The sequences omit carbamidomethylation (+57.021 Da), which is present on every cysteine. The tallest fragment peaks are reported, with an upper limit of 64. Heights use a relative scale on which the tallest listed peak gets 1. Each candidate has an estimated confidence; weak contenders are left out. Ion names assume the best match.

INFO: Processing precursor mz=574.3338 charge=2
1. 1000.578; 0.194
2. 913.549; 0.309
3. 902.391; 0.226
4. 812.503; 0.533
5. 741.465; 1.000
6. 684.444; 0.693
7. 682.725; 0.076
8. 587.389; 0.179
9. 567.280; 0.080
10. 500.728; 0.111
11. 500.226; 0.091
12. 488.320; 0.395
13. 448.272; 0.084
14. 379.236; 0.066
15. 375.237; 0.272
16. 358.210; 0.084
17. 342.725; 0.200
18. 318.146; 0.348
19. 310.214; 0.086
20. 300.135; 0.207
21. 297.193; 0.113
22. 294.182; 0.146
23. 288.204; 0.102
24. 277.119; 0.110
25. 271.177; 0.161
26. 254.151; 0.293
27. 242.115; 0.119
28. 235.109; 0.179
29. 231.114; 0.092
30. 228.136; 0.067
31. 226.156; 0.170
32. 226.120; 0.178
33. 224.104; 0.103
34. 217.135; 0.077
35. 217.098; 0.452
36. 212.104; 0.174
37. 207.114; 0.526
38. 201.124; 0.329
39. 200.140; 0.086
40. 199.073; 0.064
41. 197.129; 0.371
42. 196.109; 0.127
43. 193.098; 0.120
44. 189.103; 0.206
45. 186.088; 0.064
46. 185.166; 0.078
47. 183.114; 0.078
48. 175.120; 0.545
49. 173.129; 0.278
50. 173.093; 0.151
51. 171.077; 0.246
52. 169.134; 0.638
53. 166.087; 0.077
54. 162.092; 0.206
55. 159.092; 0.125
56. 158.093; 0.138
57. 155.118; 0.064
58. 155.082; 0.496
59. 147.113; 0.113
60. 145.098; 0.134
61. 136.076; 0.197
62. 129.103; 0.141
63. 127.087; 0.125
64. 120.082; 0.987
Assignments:
741.465: y7
120.082: imm. F
684.444: y6
169.134: internal-PV-CO
175.120: y1
207.114: a2
155.082: internal-GP
217.098: b2-H2O
488.320: y4
197.129: internal-PV
201.124: internal-LS
913.549: y9
254.151: internal-GPV
173.129: internal-LS-CO
375.237: y3
342.725: y6++
1000.578: y10
235.109: b2
587.389: y5
271.177: y2-NH3
173.093: internal-AT
158.093: y1-NH3
145.098: internal-AT-CO
127.087: internal-GP-CO
288.204: y2
310.214: internal-PVL
448.272: y9-H2O++
358.210: y3-NH3
183.114: internal-LS-H2O
Call: FSATGPVLSIR
Conf.: 60%
Could also be: FSTAGPVLSIR [35%]
The order of two neighbouring residues is in doubt.

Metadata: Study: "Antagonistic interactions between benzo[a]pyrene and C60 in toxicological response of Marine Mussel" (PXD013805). Source organism: Mytilus galloprovincialis. Conditions of this sample: material: digestive gland. The enzyme used for digestion was trypsin. Spectrometer: LTQ Orbitrap Velos.